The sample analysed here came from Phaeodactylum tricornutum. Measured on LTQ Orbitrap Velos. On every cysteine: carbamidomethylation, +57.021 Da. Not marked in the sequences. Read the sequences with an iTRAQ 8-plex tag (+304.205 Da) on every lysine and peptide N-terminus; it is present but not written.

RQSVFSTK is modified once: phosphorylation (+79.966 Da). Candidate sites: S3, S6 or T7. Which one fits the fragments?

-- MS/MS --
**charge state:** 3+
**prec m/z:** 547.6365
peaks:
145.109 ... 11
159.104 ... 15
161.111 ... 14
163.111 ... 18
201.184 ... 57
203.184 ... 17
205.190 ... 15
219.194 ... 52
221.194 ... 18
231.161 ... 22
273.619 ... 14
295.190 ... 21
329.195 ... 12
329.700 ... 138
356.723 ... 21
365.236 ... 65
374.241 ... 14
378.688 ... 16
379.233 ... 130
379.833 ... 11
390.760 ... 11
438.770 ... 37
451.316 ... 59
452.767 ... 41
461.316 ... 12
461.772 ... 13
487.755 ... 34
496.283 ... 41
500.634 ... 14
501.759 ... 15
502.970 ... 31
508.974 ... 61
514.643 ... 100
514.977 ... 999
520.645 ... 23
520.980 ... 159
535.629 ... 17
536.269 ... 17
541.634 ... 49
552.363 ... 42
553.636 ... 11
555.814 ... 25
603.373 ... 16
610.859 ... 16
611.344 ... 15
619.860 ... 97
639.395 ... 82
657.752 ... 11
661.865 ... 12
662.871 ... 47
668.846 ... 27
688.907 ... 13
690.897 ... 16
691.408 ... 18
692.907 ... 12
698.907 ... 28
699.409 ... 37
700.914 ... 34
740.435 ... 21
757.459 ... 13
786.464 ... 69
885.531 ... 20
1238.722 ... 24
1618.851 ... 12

For y3 at 639.395, y4 at 786.464 and y5 at 885.531, S3 gives a match and placement on S6 gives none. S3, not T7, is consistent with y2 at 552.363, y3 at 639.395 and y4 at 786.464. The modification is located at S3, i.e. RQS[+79.9663]VFSTK.

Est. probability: 99%
Annotated peaks: 451.316 = y1 +K, 552.363 = y2 +T, 639.395 = y3 +S, 786.464 = y4 +F, 885.531 = y5 +V, 461.316 = b1 +R, 231.161 = b1²⁺, 295.190 = b2²⁺ +Q, 378.688 = b3²⁺ +S[+79.9663], 501.759 = b5²⁺ +VF, 329.700 = b3-H3PO4²⁺, 757.459 = b4-H3PO4, 379.233 = b4-H3PO4²⁺, 452.767 = b5-H3PO4²⁺, 496.283 = b6-H3PO4²⁺, 536.269 = b6-H2O²⁺, 514.977 = precursor-H3PO4³⁺, 541.634 = precursor-H2O³⁺